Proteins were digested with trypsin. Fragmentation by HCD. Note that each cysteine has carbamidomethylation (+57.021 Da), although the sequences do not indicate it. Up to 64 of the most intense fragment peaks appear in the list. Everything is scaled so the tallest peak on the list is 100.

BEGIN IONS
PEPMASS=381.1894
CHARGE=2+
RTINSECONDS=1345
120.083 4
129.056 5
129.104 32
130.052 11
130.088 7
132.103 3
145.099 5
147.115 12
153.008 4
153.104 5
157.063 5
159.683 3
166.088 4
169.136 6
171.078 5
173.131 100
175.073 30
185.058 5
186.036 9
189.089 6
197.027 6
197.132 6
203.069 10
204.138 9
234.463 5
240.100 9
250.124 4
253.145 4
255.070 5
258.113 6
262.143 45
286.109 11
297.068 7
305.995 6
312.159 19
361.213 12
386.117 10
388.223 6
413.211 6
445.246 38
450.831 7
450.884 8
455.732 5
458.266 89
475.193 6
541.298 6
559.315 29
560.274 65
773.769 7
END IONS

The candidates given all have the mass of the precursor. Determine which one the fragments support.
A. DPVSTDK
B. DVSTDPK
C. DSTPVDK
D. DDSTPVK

Option C. b and y ions matched: 3 for A, 1 for B, 6 for C and 1 for D.

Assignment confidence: firm, 99%
Fragment ions:
y1-H2O: 129.104
y1-NH3: 130.088
y1: 147.115
a2: 175.073
b2-H2O: 185.058
b2: 203.069
y2: 262.143
b3-H2O: 286.109
int(PVD): 312.159
y3: 361.213
int(TPVD): 413.211
y4: 458.266
y5: 559.315